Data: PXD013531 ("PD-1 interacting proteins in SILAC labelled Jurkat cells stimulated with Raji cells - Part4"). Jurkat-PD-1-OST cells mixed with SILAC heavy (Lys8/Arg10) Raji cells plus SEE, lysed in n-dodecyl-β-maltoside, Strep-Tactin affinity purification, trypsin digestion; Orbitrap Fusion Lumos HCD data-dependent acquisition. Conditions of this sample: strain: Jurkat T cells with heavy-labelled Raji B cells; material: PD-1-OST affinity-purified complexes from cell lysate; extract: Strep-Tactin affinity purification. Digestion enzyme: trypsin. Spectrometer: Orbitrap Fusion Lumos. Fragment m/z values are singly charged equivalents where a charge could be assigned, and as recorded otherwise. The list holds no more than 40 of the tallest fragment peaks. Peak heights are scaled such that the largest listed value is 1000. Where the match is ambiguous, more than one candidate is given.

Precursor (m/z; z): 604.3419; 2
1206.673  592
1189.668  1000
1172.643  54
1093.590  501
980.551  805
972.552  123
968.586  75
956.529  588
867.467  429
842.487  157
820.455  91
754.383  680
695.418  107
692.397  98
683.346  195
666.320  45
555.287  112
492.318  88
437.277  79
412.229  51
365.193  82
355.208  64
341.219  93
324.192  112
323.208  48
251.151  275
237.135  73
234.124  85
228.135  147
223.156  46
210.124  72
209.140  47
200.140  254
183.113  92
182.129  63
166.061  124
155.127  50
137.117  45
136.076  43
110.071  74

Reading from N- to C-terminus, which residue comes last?
K, that is, lysine.

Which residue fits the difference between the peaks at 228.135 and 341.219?
Difference 113.084, in line with leucine or isoleucine (L/I) (residue mass 113.084).

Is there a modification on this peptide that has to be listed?
Yes. What should be reported: a heavy SILAC label on K11.

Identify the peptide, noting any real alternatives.
QVLLAQAEAEK(+8) 0.99

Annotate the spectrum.
y1 +K(+8) (155.127) | y3 +AE (355.208) | y5 +AE (555.287) | y6 +Q (683.346) | y7 +A (754.383) | y8 +L (867.467) | y9 +L (980.551) | b2 +QV (228.135) | b3 +L (341.219) | y1-H2O (137.117) | y6-NH3 (666.320) | b2-H2O (210.124) | b3-H2O (323.208) | b3-NH3 (324.192) | b4-NH3 (437.277) | a2 (200.140)

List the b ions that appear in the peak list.
b2 and b3.